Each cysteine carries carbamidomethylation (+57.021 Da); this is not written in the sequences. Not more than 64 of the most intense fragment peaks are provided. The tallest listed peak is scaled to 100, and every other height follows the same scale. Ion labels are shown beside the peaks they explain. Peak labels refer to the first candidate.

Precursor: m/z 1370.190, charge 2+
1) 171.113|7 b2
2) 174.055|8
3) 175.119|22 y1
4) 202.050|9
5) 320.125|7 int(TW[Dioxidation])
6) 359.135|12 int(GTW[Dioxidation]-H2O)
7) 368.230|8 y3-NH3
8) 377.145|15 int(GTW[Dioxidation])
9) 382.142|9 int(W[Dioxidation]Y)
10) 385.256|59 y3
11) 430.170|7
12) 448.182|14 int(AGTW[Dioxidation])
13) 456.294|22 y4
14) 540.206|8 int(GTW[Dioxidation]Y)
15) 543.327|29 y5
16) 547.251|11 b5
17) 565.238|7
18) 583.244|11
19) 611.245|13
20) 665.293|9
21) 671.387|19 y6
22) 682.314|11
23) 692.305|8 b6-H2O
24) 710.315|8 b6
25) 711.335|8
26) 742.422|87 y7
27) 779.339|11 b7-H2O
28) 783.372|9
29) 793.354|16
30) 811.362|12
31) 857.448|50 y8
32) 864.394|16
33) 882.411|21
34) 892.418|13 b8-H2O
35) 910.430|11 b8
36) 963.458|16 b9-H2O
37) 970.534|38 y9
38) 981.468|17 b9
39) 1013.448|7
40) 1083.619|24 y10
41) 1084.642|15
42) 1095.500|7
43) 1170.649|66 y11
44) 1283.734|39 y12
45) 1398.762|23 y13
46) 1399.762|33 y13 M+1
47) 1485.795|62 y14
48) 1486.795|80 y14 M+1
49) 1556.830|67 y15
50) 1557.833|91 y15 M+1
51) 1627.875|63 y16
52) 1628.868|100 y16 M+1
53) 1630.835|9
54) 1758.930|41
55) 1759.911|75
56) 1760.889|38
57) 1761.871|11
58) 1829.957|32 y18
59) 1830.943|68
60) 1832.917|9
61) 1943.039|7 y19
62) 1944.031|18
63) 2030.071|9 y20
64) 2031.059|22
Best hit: VAGTW[Dioxidation]YSLAMAASDISLLDAQSAPLR
Chance of being right: 85%
Explained intensity: 71%; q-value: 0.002; From protein: Beta-lactoglobulin (LGB, P02754); Protein positions: 31-56; Measured neutral mass: 2738.365 Da; Stretches of unproven order: V1-A2, G3-W5, P24-L25

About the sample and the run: The sample was taken from Homo sapiens. The sample: material: ancient tooth. Protease: trypsin. The mass spectrometer used for acquisition was Orbitrap Exploris 480.